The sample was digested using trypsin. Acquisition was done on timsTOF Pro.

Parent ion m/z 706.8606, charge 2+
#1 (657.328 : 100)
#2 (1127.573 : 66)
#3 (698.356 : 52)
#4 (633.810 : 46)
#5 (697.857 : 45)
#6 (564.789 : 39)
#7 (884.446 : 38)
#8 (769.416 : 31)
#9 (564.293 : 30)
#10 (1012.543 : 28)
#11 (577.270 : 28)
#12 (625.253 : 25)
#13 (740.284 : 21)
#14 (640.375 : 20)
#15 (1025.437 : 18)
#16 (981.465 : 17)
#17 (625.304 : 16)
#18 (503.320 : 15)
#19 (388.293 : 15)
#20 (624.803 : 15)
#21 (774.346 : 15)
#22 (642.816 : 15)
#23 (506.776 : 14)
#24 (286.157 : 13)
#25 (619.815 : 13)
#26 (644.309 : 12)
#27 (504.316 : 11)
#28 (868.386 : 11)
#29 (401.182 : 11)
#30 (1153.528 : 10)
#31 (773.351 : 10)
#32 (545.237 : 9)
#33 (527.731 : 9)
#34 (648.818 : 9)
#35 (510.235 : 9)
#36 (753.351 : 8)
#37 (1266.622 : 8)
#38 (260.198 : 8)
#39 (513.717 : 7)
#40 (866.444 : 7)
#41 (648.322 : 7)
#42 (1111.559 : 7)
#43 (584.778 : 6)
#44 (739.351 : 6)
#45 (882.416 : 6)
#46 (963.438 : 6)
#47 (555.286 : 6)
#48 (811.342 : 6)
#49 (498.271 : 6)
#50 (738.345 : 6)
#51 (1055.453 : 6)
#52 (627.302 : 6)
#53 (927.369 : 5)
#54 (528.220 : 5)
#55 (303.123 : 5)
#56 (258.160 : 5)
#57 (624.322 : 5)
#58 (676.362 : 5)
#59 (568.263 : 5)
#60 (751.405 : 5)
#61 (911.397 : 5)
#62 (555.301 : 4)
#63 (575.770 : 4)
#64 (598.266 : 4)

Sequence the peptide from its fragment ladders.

The precursor is at m/z 706.8606, its charge is 2+, and its neutral mass is 1411.707 Da.

From a start of water plus a proton (19.018), the y ions read from the C-terminal end:
y2 260.198: +241.180 = perhaps K + L/I (order unknown)
y3 388.293: +128.095 = K
y4 503.320: +115.027 = D
y5 640.375: +137.055 = H
y6 769.416: +129.041 = E
y7 884.446: +115.030 = D
y8 1012.543: +128.097 = K
y9 1127.573: +115.030 = D
Gap from the last y ion to MH+: 285.14 = perhaps E + R, or V + W (order unknown)

b fragments, read from the N-terminus, starting with one proton (1.007):
b2 286.157: +285.150 = perhaps E + R, or V + W (order unknown)
b3 401.182: +115.025 = D
b5 644.309: +243.127 = perhaps D + K, or R + S (order unknown)
b6 773.351: +129.042 = E
b8 1025.437: +252.086 = perhaps D + H (order unknown)
b9 1153.528: +128.091 = K
b10 1266.622: +113.094 = L/I
From the last b ion to the whole peptide (MH+, less water): 128.08 = K

Reading, N- to C-terminus: [285.150 Da]DKDEHDKLK (unresolved stretches are given as masses). Mass does not tell L from I, so L stands for either.

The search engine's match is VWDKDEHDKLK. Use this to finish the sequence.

VW weighs 285.148, for the gap of 285.150.
The whole peptide comes to 1411.710 Da, against 1411.707 measured.

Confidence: very strong, 99%
Assignments: 258.16 (a2+), 260.20 (y2+), 286.16 (b2+), 388.29 (y3+), 401.18 (b3+), 498.27 (y8-NH3++), 503.32 (y4+), 506.78 (y8++), 510.24 (internal KDEH), 545.24 (internal WDKD), 555.29 (y9-H2O++), 564.29 (y9++), 568.26 (b9-H2O++), 577.27 (b9++), 624.80 (b10-H2O++), 625.30 (b10-NH3++), 633.81 (b10++), 640.38 (y5+), 644.31 (b5+), 648.32 (y10-H2O++), 648.82 (y10-NH3++), 657.33 (y10++), 697.86 (parent-H2O++), 698.36 (parent-NH3++), 751.41 (y6-H2O+), 769.42 (y6+), 773.35 (b6+), 866.44 (y7-H2O+), 884.45 (y7+), 1012.54 (y8+), 1025.44 (b8+), 1127.57 (y9+), 1153.53 (b9+), 1266.62 (b10+)